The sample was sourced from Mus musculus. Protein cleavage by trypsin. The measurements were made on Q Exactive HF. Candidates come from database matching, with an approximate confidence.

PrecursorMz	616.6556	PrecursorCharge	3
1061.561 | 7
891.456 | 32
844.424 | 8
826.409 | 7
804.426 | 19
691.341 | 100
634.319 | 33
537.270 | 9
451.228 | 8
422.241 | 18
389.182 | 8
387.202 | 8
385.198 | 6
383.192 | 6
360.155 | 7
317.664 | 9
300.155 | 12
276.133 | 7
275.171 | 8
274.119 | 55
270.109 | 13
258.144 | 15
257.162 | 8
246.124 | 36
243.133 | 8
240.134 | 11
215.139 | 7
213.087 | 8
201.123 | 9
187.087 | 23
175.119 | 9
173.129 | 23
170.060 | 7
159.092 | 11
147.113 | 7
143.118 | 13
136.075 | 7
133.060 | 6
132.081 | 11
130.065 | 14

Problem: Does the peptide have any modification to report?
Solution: No reportable modification.

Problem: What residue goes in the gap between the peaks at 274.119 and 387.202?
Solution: It works out to 113.083, which fits leucine or isoleucine (L/I) (residue mass 113.084).

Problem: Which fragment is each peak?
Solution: y1 147.113; Imm-W 159.092; int LS-CO 173.129; int LS 201.123; int PD 213.087; int LT 215.139; int IE 243.133; a2 246.124; y2-H2O 257.162; y2-NH3 258.144; int GPD 270.109; b2 274.119; y2 275.171; int FQ 276.133; int IEG 300.155; y5++ 317.664; int PDF 360.155; int IGPD 383.192; b3 387.202; y3 422.241; y4 537.270; y5 634.319; y6 691.341; y7 804.426; b8-H2O 826.409; b8 844.424; y8 891.456; y10 1061.561

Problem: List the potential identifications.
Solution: SWIEGLTGLSIGPDFQK
Confidence: high

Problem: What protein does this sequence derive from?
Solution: Calponin-2 (Cnn2, Q08093), residues 36 to 52.